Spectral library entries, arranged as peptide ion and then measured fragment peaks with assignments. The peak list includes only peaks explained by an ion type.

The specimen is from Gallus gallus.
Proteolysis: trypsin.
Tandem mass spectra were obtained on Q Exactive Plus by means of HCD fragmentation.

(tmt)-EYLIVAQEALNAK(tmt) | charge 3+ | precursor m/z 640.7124
{101.071, 17} [imm. Q]
{102.055, 8} [imm. E]
{136.076, 5} [imm. Y]
{143.118, 4} [int. VA-CO]
{171.112, 8} [int. VA]
{200.103, 19} [int. AQ]
{228.134, 4} [int. LN]
{230.113, 4} [int. QE-CO]
{230.170, 42} [tag ion]
{240.098, 4} [int. QE-H2O]
{258.108, 11} [int. QE]
{329.145, 10} [int. AQE]
{359.211, 7} [b1]
{376.275, 58} [y1]
{447.312, 40} [y2]
{493.285, 3} [y7-NH3(2+)]
{522.275, 17} [b2]
{544.329, 10} [y3-NH3]
{561.356, 52} [y3]
{607.363, 7} [a3]
{635.359, 58} [b3]
{657.418, 4} [y4-NH3]
{674.440, 25} [y4]
{720.453, 4} [a4]
{745.474, 13} [y5]
{748.443, 100} [b4]
{847.511, 59} [b5]
{874.512, 5} [y6]
{918.551, 24} [b6]
Confidence in the match: confident, 99%

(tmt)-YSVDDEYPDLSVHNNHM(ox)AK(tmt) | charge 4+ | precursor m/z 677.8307
{102.055, 11} [imm. E]
{110.071, 18} [imm. H]
{136.076, 100} [imm. Y]
{185.092, 8} [int. PD-CO]
{213.086, 23} [int. PD]
{230.170, 15} [tag ion]
{231.061, 6} [int. DD]
{245.076, 4} [int. DE]
{252.109, 4} [int. HN]
{326.171, 6} [int. PDL]
{376.275, 13} [y1]
{393.232, 8} [b1]
{413.202, 4} [int. PDLS]
{447.312, 15} [y2]
{480.262, 12} [b2]
{516.779, 16} [y7-CH4SO(2+)]
{530.349, 12} [y3-CH4SO]
{536.608, 6} [y12(3+)]
{548.779, 12} [y7(2+)]
{566.316, 5} [y8-CH4SO(2+)]
{579.333, 11} [b3]
{594.348, 5} [y3]
{598.313, 4} [y8(2+)]
{609.830, 10} [y9-CH4SO(2+)]
{641.828, 9} [y9(2+)]
{649.326, 4} [int. PDLSVH]
{666.373, 11} [y10-CH4SO(2+)]
{667.408, 7} [y4-CH4SO]
{694.359, 19} [b4]
{698.370, 8} [y10(2+)]
{723.884, 9} [y11-CH4SO(2+)]
{731.406, 4} [y4]
{747.370, 4} [y11-NH3(2+)]
{755.887, 6} [y11(2+)]
{772.411, 23} [y12-CH4SO(2+)]
{781.453, 6} [y5-CH4SO]
{804.409, 16} [y12(2+)]
{809.386, 56} [b5]
{895.494, 7} [y6-CH4SO]
{910.433, 13} [a6]
{938.428, 61} [b6]
{959.485, 3} [y6]
{1032.549, 5} [y7-CH4SO]
{1073.495, 7} [a7]
{1101.493, 10} [b7]
Confidence in the match: confident, 99%

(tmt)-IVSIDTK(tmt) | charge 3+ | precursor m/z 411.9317
{189.087, 7} [int. DT-CO]
{217.082, 3} [int. DT]
{229.118, 3} [int. ID]
{230.170, 75} [tag ion]
{239.164, 4} [y2(2+)]
{287.672, 4} [y3-H2O(2+)]
{315.258, 27} [a1]
{343.253, 58} [b1]
{376.275, 68} [y1]
{414.326, 7} [a2]
{442.322, 62} [b2]
{477.322, 48} [y2]
{501.356, 8} [a3]
{511.343, 42} [b3-H2O]
{529.353, 100} [b3]
{574.339, 41} [y3-H2O]
{592.350, 40} [y3]
{624.428, 5} [b4-H2O]
{687.428, 5} [y4-H2O]
{757.466, 11} [b5]
Confidence in the match: confident, 98%